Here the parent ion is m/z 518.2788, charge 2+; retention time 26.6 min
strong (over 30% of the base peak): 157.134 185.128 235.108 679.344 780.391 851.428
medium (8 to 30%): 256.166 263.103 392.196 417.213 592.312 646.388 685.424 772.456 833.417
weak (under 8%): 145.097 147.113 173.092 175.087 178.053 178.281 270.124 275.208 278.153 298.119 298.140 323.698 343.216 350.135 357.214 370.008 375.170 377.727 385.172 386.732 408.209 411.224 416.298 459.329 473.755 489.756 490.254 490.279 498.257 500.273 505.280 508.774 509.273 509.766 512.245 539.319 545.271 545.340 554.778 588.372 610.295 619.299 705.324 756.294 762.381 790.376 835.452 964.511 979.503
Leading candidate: ALATSSINMK, almost certain, 99%
Modified residues: none; Chemical formula: C43H78N12O15S; Theoretical neutral mass: 1034.5430 Da; Backbone bonds with an ion: 9 of 9
Annotation:
851.428: y8
157.134: a2
780.391: y7
185.128: b2
679.344: y6
833.417: y8-H2O
392.196: y3
592.312: y5
417.213: y8-H2O++
256.166: b3
147.113: y1
473.755: y9-H2O++
509.273: prec-H2O++
505.280: y4
173.092: internal-AT
509.766: prec-NH3++
375.170: y3-NH3
278.153: y2
145.097: internal-AT-CO
357.214: b4
762.381: y7-H2O
964.511: y9

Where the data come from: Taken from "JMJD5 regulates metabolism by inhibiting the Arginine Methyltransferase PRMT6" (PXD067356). Species listed for the study: Homo sapiens and Mus musculus. Sample details: genotype: JMJD5 catalytically dead mutant. The protease here was trypsin. Instrument = Orbitrap Fusion Lumos; fragmentation = HCD.